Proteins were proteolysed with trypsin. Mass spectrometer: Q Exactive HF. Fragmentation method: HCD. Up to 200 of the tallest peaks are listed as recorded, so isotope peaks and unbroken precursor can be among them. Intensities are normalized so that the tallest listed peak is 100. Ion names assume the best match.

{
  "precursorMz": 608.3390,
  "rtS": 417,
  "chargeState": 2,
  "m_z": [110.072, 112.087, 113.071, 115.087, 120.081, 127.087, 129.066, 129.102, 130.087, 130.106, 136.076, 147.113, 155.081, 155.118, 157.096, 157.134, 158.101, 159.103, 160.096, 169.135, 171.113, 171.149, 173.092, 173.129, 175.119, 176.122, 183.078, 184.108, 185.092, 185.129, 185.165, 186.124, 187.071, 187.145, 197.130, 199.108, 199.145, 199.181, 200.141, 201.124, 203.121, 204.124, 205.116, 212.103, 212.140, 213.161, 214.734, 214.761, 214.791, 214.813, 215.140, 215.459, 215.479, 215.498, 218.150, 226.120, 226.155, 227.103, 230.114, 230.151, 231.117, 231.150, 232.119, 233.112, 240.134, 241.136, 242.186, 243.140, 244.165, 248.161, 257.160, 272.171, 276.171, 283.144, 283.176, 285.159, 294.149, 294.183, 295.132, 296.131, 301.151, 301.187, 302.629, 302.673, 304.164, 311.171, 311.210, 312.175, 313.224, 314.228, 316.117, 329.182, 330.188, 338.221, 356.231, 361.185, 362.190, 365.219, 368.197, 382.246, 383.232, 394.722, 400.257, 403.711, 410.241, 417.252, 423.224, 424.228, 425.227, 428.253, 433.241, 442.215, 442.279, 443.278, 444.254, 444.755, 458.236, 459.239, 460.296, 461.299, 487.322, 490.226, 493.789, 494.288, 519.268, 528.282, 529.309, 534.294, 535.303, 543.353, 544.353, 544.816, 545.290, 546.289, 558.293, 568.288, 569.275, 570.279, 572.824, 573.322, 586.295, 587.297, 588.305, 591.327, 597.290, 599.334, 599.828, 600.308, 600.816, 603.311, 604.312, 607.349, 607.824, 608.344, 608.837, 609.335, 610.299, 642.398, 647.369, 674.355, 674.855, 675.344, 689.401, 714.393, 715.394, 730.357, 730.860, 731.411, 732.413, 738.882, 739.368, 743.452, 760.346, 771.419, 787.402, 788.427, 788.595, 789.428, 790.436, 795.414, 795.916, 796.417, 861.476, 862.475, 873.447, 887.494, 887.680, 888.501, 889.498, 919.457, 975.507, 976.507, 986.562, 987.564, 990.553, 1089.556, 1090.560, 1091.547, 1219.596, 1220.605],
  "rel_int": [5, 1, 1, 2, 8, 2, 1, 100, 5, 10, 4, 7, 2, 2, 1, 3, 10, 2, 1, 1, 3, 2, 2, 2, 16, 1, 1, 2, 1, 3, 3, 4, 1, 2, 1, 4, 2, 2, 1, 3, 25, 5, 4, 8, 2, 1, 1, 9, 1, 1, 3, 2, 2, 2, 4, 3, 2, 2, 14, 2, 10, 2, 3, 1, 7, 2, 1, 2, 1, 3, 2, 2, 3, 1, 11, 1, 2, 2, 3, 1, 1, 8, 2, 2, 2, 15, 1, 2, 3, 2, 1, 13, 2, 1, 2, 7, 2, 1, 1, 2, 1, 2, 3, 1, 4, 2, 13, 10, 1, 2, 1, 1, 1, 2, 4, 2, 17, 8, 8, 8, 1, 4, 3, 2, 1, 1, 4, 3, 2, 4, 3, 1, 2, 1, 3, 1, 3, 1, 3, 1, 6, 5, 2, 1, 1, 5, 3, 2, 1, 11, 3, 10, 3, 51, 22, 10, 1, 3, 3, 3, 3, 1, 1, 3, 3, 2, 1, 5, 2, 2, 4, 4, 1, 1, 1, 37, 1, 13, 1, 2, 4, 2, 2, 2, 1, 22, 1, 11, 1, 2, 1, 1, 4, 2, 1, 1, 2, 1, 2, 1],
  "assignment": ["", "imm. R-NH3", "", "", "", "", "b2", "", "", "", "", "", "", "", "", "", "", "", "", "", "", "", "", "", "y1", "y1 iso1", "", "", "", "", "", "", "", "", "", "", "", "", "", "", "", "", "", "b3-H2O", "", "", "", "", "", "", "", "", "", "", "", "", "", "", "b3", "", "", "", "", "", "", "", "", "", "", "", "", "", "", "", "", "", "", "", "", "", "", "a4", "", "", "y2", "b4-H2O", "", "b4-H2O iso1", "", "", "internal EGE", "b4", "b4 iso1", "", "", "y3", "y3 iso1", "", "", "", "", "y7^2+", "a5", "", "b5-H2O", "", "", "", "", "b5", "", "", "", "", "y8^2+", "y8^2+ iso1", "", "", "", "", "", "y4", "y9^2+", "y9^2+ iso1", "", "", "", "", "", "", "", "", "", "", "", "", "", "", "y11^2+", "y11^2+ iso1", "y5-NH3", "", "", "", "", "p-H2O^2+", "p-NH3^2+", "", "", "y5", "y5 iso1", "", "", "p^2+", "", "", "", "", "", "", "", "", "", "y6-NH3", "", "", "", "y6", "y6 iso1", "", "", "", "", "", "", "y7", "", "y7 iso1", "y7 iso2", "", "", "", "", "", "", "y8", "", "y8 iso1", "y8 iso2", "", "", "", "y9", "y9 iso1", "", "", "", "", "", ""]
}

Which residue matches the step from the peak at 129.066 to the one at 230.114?
The two peaks differ by 101.048; this matches threonine (T), residue mass 101.048.

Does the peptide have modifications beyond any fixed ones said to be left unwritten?
No, none to report.

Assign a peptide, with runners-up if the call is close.
AGTVVGKLEGER (confidence 0.99)